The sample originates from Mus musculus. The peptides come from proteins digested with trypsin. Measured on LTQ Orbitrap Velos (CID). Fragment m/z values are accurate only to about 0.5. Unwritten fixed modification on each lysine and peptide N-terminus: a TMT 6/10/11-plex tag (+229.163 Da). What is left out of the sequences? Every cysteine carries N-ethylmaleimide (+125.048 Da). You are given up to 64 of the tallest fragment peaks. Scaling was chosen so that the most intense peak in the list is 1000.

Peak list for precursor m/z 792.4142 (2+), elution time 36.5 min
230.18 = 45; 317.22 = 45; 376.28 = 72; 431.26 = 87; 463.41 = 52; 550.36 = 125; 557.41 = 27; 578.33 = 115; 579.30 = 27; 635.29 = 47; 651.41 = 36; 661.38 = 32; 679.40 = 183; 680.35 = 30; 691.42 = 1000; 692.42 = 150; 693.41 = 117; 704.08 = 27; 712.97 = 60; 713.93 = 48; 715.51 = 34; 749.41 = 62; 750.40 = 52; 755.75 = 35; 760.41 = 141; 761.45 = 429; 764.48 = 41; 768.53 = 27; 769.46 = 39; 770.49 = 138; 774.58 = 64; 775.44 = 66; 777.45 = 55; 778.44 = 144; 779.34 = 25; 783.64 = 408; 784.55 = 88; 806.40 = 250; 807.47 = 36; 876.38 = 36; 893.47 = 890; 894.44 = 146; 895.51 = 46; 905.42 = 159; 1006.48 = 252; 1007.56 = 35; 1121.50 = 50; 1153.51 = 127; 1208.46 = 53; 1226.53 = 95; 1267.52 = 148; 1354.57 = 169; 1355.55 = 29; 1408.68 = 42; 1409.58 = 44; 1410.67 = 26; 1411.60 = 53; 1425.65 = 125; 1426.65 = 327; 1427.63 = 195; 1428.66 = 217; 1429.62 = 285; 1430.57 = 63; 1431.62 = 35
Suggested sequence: SNFTVDCSK
ID confidence: high
Modifications: only the fixed ones
Elemental formula: C63[13C]8H112N14[15N]2O22S
Precursor error: +4.5 ppm
Explained intensity: 65%
Cleavages seen: 8 of 8
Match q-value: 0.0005
Precursor neutral mass: 1582.814 Da
Peaks accounted for:
- 317.22: b_1
- 376.28: y_1
- 431.26: b_2
- 463.41: y_2
- 550.36: a_3
- 578.33: b_3
- 579.30: b_3 iso1
- 651.41: a_4
- 661.38: b_4-H2O
- 679.40: b_4
- 680.35: b_4 iso1
- 691.42: y_3
- 692.42: y_3 iso1
- 760.41: b_5-H2O
- 761.45: b_5-NH3
- 778.44: b_5
- 779.34: b_5 iso1
- 783.64: p-H2O^2+
- 806.40: y_4
- 807.47: y_4 iso1
- 876.38: b_6-NH3
- 893.47: b_6
- 894.44: b_6 iso1
- 905.42: y_5
- 1006.48: y_6
- 1007.56: y_6 iso1
- 1121.50: b_7
- 1153.51: y_7
- 1208.46: b_8
- 1267.52: y_8